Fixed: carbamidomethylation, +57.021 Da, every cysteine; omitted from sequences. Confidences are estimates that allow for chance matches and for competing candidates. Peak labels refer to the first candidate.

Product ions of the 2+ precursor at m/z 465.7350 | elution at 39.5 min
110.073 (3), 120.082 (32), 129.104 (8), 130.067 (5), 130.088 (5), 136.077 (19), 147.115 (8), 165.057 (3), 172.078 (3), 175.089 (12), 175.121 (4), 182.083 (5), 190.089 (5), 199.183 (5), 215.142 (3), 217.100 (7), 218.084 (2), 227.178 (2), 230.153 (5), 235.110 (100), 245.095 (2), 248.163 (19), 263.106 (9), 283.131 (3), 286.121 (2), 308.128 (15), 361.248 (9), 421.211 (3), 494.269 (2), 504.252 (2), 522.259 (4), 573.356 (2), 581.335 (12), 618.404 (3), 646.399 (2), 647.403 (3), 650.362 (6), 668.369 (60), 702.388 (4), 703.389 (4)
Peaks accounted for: 120.082 (F immonium); 129.104 (y1-H2O+); 130.088 (y1-NH3+); 136.077 (Y immonium); 147.115 (y1+); 215.142 (internal-LT); 230.153 (y2-H2O+); 235.110 (a2+); 245.095 (b2-H2O+); 248.163 (y2+); 263.106 (b2+); 308.128 (internal-SGY); 361.248 (y3+); 421.211 (internal-SGYL); 581.335 (y5+); 650.362 (y6-H2O+); 668.369 (y6+)
Peptide call: DFSGYLTK (confident)
Error: +6.4 ppm; Share of listed intensity explained: 78%; From protein: Protein eva-1 homolog C (EVA1C, P58658); Residues: 51-58; Precursor neutral mass: 929.455 Da

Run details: Organism(s): Homo sapiens. The experiment used HCD for fragmentation.